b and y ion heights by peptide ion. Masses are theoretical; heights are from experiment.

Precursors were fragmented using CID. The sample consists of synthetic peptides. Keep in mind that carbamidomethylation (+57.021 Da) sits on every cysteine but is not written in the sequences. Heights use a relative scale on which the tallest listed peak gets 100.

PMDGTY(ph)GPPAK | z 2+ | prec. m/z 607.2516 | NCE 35
[218.1499, 2.0] = y_2
[229.1005, 12.0] = b_2
[315.2027, 5.0] = y_3
[344.1275, 30.0] = b_3
[401.1489, 5.0] = b_4
[412.2554, 11.0] = y_4
[435.6915, 1.0] = y_8²⁺
[469.2769, 25.0] = y_5
[493.2050, 2.0] = y_9²⁺
[502.1966, 3.0] = b_5
[558.7252, 22.0] = y_10²⁺
[712.3066, 17.0] = y_6
[745.2263, 6.0] = b_6
[802.2477, 7.0] = b_7
[813.3542, 12.0] = y_7
[870.3757, 52.0] = y_8
[899.3005, 2.0] = b_8
[985.4026, 100.0] = y_9
[996.3533, 2.0] = b_9
[1067.3904, 12.0] = b_10
[1116.4431, 17.0] = y_10

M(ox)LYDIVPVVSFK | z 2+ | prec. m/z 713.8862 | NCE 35
[261.1267, 19.0] = b_2
[294.1812, 2.0] = y_2
[381.2133, 18.0] = y_3
[424.1901, 34.0] = b_3
[480.2816, 6.0] = y_4
[539.2170, 25.0] = b_4
[579.3501, 2.0] = y_5
[583.8264, 2.0] = y_10²⁺
[652.3011, 44.0] = b_5
[676.4028, 100.0] = y_6
[751.3695, 39.0] = b_6
[775.4713, 97.0] = y_7
[848.4222, 1.0] = b_7
[888.5553, 31.0] = y_8
[947.4907, 4.0] = b_8
[1003.5823, 81.0] = y_9
[1046.5591, 15.0] = b_9
[1133.5911, 3.0] = b_10
[1166.6456, 71.0] = y_10
[1279.7296, 2.0] = y_11
[1280.6595, 2.0] = b_11

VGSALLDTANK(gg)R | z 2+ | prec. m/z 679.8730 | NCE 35
[244.1292, 1.0] = b_3
[315.1663, 4.0] = b_4
[409.7094, 11.0] = y_6²⁺
[417.2568, 8.0] = y_2
[428.2504, 15.0] = b_5
[466.2514, 5.0] = y_7²⁺
[522.7935, 23.0] = y_8²⁺
[531.2997, 28.0] = y_3
[541.3344, 14.0] = b_6
[558.3120, 8.0] = y_9²⁺
[592.8171, 5.0] = b_11²⁺
[602.3369, 40.0] = y_4
[630.3387, 9.0] = y_11²⁺
[656.3614, 16.0] = b_7
[703.3846, 52.0] = y_5
[757.4091, 5.0] = b_8
[818.4115, 100.0] = y_6
[828.4462, 5.0] = b_9
[931.4955, 75.0] = y_7
[942.4891, 3.0] = b_10
[1044.5796, 19.0] = y_8
[1115.6167, 2.0] = y_9
[1184.6270, 6.0] = b_11

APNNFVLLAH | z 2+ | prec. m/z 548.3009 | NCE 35
[156.0768, 4.0] = y_1
[169.0972, 2.0] = b_2
[227.1139, 12.0] = y_2
[283.1401, 1.0] = b_3
[340.1979, 15.0] = y_3
[397.1830, 8.0] = b_4
[407.2345, 1.0] = y_7²⁺
[453.2820, 36.0] = y_4
[464.2560, 5.0] = y_8²⁺
[512.7823, 100.0] = y_9²⁺
[552.3504, 23.0] = y_5
[643.3198, 8.0] = b_6
[699.4188, 23.0] = y_6
[756.4039, 7.0] = b_7
[813.4617, 15.0] = y_7
[869.4880, 10.0] = b_8
[927.5047, 22.0] = y_8
[940.5251, 15.0] = b_9

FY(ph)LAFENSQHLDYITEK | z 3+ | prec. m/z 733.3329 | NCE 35
[245.6472, 2.0] = y_4²⁺
[276.1554, 2.0] = y_2
[327.1789, 2.0] = y_5²⁺
[377.2031, 7.0] = y_3
[384.6924, 1.0] = y_6²⁺
[391.1053, 33.0] = b_2
[441.2344, 2.0] = y_7²⁺
[490.2871, 5.0] = y_4
[504.1894, 29.0] = b_3
[509.7638, 3.0] = y_8²⁺
[573.7931, 4.0] = y_9²⁺
[575.2265, 22.0] = b_4
[617.3091, 11.0] = y_10²⁺
[653.3505, 17.0] = y_5
[659.2686, 12.0] = b_10²⁺
[674.3306, 19.0] = y_11²⁺
[715.8107, 33.0] = b_11²⁺
[722.2949, 29.0] = b_5
[738.8519, 2.0] = y_12²⁺
[768.3774, 11.0] = y_6
[773.3242, 7.0] = b_12²⁺
[812.3861, 58.0] = y_13²⁺
[847.9047, 59.0] = y_14²⁺
[851.3375, 5.0] = b_6
[854.8558, 4.0] = b_13²⁺
[881.4615, 12.0] = y_7
[904.4467, 100.0] = y_15²⁺
[911.3978, 3.0] = b_14²⁺
[961.9217, 5.0] = b_15²⁺
[965.3804, 4.0] = b_7
[1018.5204, 11.0] = y_8
[1026.4430, 18.0] = b_16²⁺
[1052.4125, 2.0] = b_8
[1146.5790, 1.0] = y_9
[1180.4711, 2.0] = b_9
[1233.6110, 2.0] = y_10
[1476.6965, 1.0] = y_12

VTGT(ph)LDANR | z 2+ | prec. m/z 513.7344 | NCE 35
[175.1190, 3.0] = y_1
[201.1234, 2.0] = b_2
[289.1619, 1.0] = y_2
[360.1990, 4.0] = y_3
[385.1656, 12.0] = y_6²⁺
[413.6764, 2.0] = y_7²⁺
[464.2002, 100.0] = y_8²⁺
[475.2259, 12.0] = y_4
[552.2429, 2.0] = b_5
[588.3100, 4.0] = y_5
[667.2698, 3.0] = b_6
[769.3240, 1.0] = y_6
[826.3455, 7.0] = y_7

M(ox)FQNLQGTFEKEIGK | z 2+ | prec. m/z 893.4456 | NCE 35
[295.1111, 7.0] = b_2
[317.2183, 23.3] = y_3
[423.1697, 18.6] = b_3
[425.7371, 2.3] = y_7²⁺
[446.2609, 23.3] = y_4
[476.2609, 4.7] = y_8²⁺
[504.7717, 7.0] = y_9²⁺
[537.2126, 14.0] = b_4
[568.8010, 7.0] = y_10²⁺
[574.3559, 39.5] = y_5
[625.3430, 7.0] = y_11²⁺
[650.2966, 58.2] = b_5
[670.8188, 11.6] = b_11²⁺
[682.3644, 14.0] = y_12²⁺
[703.3985, 27.9] = y_6
[735.3401, 34.9] = b_12²⁺
[746.3937, 37.2] = y_13²⁺
[778.3552, 25.6] = b_6
[791.8821, 14.0] = b_13²⁺
[819.9279, 37.2] = y_14²⁺
[820.3929, 34.9] = b_14²⁺
[835.3767, 16.3] = b_7
[850.4669, 69.8] = y_7
[936.4244, 9.3] = b_8
[951.5146, 16.3] = y_8
[1008.5360, 100.0] = y_9
[1083.4928, 9.3] = b_9
[1136.5946, 48.8] = y_10
[1212.5354, 16.3] = b_10
[1249.6787, 30.2] = y_11
[1340.6304, 9.3] = b_11
[1363.7216, 30.2] = y_12
[1469.6730, 23.3] = b_12
[1491.7802, 7.0] = y_13
[1582.7570, 27.9] = b_13
[1639.7784, 4.7] = b_14

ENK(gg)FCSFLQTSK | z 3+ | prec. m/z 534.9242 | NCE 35
[232.1292, 2.0] = y_4²⁺
[234.1448, 5.0] = y_2
[243.6190, 4.0] = b_3²⁺
[244.0928, 3.0] = b_2
[288.6712, 9.0] = y_5²⁺
[317.1532, 17.0] = b_4²⁺
[335.1925, 18.0] = y_3
[362.2054, 22.0] = y_6²⁺
[397.1685, 8.0] = b_5²⁺
[405.7214, 19.0] = y_7²⁺
[440.6845, 5.0] = b_6²⁺
[463.2511, 53.0] = y_4
[485.7368, 29.0] = y_8²⁺
[486.2307, 23.0] = b_3
[514.2188, 18.0] = b_7²⁺
[559.2710, 18.0] = y_9²⁺
[570.7607, 13.0] = b_8²⁺
[576.3351, 100.0] = y_5
[633.2991, 6.0] = b_4
[634.7900, 3.0] = b_9²⁺
[680.3399, 16.0] = y_10²⁺
[685.3139, 6.0] = b_10²⁺
[723.4036, 41.0] = y_6
[728.8299, 3.0] = b_11²⁺
[737.3614, 4.0] = y_11²⁺
[793.3298, 5.0] = b_5
[810.4356, 58.0] = y_7
[880.3618, 2.0] = b_6
[970.4662, 5.0] = y_8
[1027.4302, 1.0] = b_7

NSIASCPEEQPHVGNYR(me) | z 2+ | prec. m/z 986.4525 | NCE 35
[315.1663, 3.0] = b_3
[352.1979, 1.0] = y_2
[386.2034, 4.0] = b_4
[466.2408, 3.0] = y_3
[473.2354, 2.0] = b_5
[523.2623, 30.0] = y_4
[621.7968, 1.0] = y_10²⁺
[622.3307, 14.0] = y_5
[633.2661, 4.0] = b_6
[670.3231, 11.0] = y_11²⁺
[750.3384, 10.0] = y_12²⁺
[759.3896, 6.0] = y_6
[793.8544, 20.0] = y_13²⁺
[829.3730, 22.0] = y_14²⁺
[856.4424, 100.0] = y_7
[859.3615, 2.0] = b_8
[885.9150, 13.0] = y_15²⁺
[929.4310, 6.0] = y_16²⁺
[1113.5436, 16.0] = y_9
[1116.4626, 10.0] = b_10
[1242.5862, 3.0] = y_10
[1339.6389, 94.0] = y_11
[1350.5743, 9.0] = b_12
[1449.6427, 29.0] = b_13
[1499.6696, 11.0] = y_12
[1506.6642, 2.0] = b_14
[1586.7017, 14.0] = y_13
[1620.7072, 2.0] = b_15
[1657.7388, 8.0] = y_14
[1783.7704, 4.0] = b_16

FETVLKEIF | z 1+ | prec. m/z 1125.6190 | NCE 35
[378.1660, 2.0] = b_3
[477.2344, 2.0] = b_4
[536.3079, 6.0] = y_4
[590.3184, 8.0] = b_5
[649.3920, 5.0] = y_5
[718.4134, 8.0] = b_6
[748.4603, 2.0] = y_6
[847.4560, 50.0] = b_7
[849.5081, 5.0] = y_7
[960.5400, 100.0] = b_8
[978.5506, 2.0] = y_8

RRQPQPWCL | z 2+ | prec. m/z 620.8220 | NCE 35
[269.6641, 1.0] = b_4²⁺
[292.1326, 14.0] = y_2
[313.2095, 10.0] = b_2
[333.6934, 3.0] = b_5²⁺
[382.2197, 4.0] = b_6²⁺
[441.2681, 15.0] = b_3
[475.2594, 14.0] = b_7²⁺
[478.2119, 6.0] = y_3
[538.3209, 8.0] = b_4
[542.7715, 5.0] = y_8²⁺
[555.2747, 18.0] = b_8²⁺
[575.2646, 100.0] = y_4
[666.3794, 15.0] = b_5
[703.3232, 2.0] = y_5
[763.4322, 1.0] = b_6
[800.3760, 17.0] = y_6
[928.4346, 4.0] = y_7
[1084.5356, 6.0] = y_8

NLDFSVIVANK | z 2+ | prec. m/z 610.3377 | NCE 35
[228.1343, 23.0] = b_2
[261.1557, 6.0] = y_2
[332.1928, 17.0] = y_3
[343.1612, 10.0] = b_3
[365.7265, 2.0] = y_7²⁺
[431.2613, 24.0] = y_4
[490.2296, 13.0] = b_4
[544.3453, 25.0] = y_5
[553.3162, 7.0] = y_10²⁺
[577.2617, 9.0] = b_5
[643.4138, 14.0] = y_6
[676.3301, 11.0] = b_6
[730.4457, 35.0] = y_7
[789.4141, 15.0] = b_7
[877.5142, 39.0] = y_8
[888.4825, 14.0] = b_8
[959.5197, 10.0] = b_9
[992.5411, 100.0] = y_9
[1073.5626, 3.0] = b_10

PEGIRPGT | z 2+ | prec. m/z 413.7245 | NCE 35
[227.1026, 30.0] = b_2
[274.1397, 6.0] = y_3
[284.1241, 4.0] = b_3
[354.1954, 4.0] = b_7²⁺
[397.2082, 5.0] = b_4
[430.2408, 10.0] = y_4
[543.3250, 4.0] = y_5
[553.3093, 8.0] = b_5
[600.3464, 100.0] = y_6
[707.3835, 1.0] = b_7
[729.3890, 25.0] = y_7